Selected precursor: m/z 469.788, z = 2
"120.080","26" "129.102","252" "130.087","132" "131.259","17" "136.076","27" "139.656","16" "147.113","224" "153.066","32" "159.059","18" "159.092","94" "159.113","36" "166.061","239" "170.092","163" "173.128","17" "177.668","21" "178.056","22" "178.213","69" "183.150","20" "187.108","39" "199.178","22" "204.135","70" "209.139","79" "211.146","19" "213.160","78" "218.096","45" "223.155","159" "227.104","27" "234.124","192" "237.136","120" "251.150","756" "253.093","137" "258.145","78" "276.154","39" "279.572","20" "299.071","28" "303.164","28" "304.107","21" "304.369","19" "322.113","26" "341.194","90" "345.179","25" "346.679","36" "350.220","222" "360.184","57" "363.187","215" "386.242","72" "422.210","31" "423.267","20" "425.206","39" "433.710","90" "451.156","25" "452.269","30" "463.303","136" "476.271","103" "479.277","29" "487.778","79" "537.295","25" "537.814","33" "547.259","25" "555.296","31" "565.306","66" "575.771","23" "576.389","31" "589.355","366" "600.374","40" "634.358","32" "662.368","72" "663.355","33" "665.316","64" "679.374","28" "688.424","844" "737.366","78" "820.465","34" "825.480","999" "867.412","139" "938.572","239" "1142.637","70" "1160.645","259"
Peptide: LHVLLSEK
Chance of being right: 99%
Modified residues: none | Chemical formula: C43H75N11O12 | Calculated mass: 937.5597 Da | Cleavages seen: 7 of 7 | Measured neutral mass: 937.561 Da | Stretches of unproven order: none
What each peak is: 147.11 y1 +K, 276.15 y2 +E, 363.19 y3 +S, 476.27 y4 +L, 589.36 y5 +L, 688.42 y6 +V, 825.48 y7 +H, 251.15 b2 +LH, 350.22 b3 +V, 463.30 b4 +L, 576.39 b5 +L, 129.10 y1-H2O, 130.09 y1-NH3, 258.15 y2-H2O, 345.18 y3-H2O, 223.16 a2, 938.57 precursor, 209.14 int HV-CO, 213.16 int VL, 237.14 int HV

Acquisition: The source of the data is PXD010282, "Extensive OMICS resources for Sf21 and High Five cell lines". Species in the dataset: Spodoptera frugiperda and Trichoplusia ni. Conditions of this sample: strain: High Five; material: cells; extract: tryptic peptides, high pH reversed-phase prefractionated; method: MaxQuant Andromeda peak list, HCD FTMS. Proteins were proteolysed with trypsin. Multiply charged fragments may be listed at their singly charged m/z, since the data were charge-deconvoluted.